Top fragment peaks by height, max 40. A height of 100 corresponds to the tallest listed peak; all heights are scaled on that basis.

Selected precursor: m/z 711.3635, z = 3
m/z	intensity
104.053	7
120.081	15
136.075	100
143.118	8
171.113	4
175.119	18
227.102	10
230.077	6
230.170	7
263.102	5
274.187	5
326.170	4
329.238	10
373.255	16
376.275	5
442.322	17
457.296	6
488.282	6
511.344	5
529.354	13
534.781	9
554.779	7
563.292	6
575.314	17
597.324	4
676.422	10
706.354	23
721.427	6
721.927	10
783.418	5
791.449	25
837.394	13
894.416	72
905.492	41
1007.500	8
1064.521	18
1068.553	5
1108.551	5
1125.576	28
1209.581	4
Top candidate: [TMT6plex]-VISFDNYGIGMMSDVVR [very high]
Elemental formula: C91[13C]4H151N22[15N]O28S2 | Theoretical neutral mass: 2131.0645 Da | Error: +2.0 ppm | Share of listed intensity explained: 87% | Backbone bonds with an ion: 16 of 16 | Precursor neutral mass: 2131.069 Da | Order not shown by the fragments: none
Ion assignments:
* 175.119 = y1
* 274.187 = y2
* 373.255 = y3
* 488.282 = y4
* 575.314 = y5
* 706.354 = y6
* 837.394 = y7
* 894.416 = y8
* 1007.500 = y9
* 1064.521 = y10
* 329.238 = b1
* 442.322 = b2
* 529.354 = b3
* 676.422 = b4
* 791.449 = b5
* 905.492 = b6
* 1068.553 = b7
* 1125.576 = b8
* 1209.581 = y11-H2O
* 511.344 = b3-H2O
* 1108.551 = b8-NH3
* 143.118 = int. GI-CO
* 171.113 = int. GI
* 230.077 = int. DN
* 263.102 = int. FD
* 104.053 = Imm-M
* 120.081 = Imm-F
* 136.075 = Imm-Y
* 230.170 = whole tag

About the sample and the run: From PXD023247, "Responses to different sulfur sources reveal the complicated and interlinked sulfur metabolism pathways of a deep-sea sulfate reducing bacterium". This one is from Oceanidesulfovibrio marinus. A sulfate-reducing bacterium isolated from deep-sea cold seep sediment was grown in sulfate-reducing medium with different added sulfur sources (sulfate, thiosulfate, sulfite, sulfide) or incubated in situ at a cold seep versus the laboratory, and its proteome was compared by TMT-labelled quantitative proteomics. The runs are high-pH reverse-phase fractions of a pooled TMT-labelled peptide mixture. Experimental condition: run type: fraction series; strain: CS1; material: cells. Protease: trypsin. Acquired on Q Exactive Plus with HCD.